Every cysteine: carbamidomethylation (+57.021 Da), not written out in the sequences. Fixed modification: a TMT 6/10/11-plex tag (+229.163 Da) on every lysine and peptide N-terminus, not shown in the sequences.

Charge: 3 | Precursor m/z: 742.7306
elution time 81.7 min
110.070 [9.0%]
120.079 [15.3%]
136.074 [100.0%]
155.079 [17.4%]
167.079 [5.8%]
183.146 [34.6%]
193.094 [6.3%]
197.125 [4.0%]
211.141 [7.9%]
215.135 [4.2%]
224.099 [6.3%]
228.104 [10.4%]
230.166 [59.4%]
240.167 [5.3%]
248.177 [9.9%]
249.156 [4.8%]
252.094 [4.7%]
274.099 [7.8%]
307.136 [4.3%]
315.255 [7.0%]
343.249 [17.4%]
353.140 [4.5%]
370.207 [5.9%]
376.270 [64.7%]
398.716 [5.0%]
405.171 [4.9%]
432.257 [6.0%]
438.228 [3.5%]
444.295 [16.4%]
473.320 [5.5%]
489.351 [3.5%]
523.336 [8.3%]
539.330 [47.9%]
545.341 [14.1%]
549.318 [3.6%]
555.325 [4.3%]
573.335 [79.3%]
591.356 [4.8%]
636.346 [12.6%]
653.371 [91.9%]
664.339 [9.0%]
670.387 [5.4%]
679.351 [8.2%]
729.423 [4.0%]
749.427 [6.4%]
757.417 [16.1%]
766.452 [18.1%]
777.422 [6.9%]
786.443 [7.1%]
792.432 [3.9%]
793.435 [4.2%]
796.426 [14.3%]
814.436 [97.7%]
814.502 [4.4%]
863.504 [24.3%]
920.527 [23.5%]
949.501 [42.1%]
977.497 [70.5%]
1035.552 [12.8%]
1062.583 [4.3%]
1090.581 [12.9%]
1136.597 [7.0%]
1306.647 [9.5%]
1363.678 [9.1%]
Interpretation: LTEPSGYLTDGPINYK
Confidence: 99%
Molecular formula: C96[13C]8H162N20[15N]2O31 | Calculated monoisotopic mass: 2225.1985 Da | Mass error: -12.8 ppm | Bonds covered: 15 of 15 | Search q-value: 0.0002 | Protein: Attractin-like protein 1 (Atrnl1, Q6A051) | Residues: 98-113 | Taxon: Mus musculus | Observed mass: 2225.170 Da | Residues the ladder does not order: none
Identified fragments: Y immonium 136.074; internal-GP 155.079; internal-PI-CO 183.146; internal-LT-H2O 197.125; internal-PI 211.141; internal-LT 215.135; tag ion 230.166; internal-TDG 274.099; a1 315.255; b1 343.249; y1 376.270; internal-PSGY 405.171; y5 2+ 432.257; b2 444.295; y2 539.330; a3 545.341; b3-H2O 555.325; b3 573.335; y3-NH3 636.346; y3 653.371; b4 670.387; a5 729.423; y4-NH3 749.427; b5 757.417; y4 766.452; a6 786.443; b6-H2O 796.426; b6 814.436; y5 863.504; y6 920.527; a7 949.501; b7 977.497; y7 1035.552; a8 1062.583; b8 1090.581; y8 1136.597; b10 1306.647; b11 1363.678

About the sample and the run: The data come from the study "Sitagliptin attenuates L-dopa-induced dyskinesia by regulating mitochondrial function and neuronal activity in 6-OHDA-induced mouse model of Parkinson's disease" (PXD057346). Organism: Mus musculus. Conditions of this sample: run type: fraction series; material: striatum; mixed conditions: vehicle + L-dopa and sitagliptin + L-dopa; fraction: fraction 03. The digestion used trypsin. Data were collected with HCD fragmentation on Orbitrap Exploris 240.